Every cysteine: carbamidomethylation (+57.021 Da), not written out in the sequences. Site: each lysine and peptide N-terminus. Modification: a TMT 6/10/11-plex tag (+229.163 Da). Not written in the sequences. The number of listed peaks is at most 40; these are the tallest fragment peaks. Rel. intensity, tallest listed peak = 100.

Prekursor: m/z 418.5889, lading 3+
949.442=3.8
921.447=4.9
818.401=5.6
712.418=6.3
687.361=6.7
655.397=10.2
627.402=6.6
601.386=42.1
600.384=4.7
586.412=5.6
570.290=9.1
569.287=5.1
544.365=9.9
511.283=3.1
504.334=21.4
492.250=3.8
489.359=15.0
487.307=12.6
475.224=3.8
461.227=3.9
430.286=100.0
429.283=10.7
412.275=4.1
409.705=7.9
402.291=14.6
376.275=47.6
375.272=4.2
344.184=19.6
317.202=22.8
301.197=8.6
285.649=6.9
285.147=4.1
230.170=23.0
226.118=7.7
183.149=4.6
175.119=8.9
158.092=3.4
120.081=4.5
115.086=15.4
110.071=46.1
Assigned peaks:
  110.071 H immonium
  158.092 y1-NH3
  175.119 y1
  230.170 cleaved tag
  317.202 b1
  511.283 b3
Best hit: SGHIQTLLR (low)

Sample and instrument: The sample derives from Mus musculus. Conditions of this sample: strain: C57BL/6N; sex: male and female mixed in TMT set. The digest was prepared with trypsin. Spectra from Orbitrap Exploris 240, fragmentation method HCD.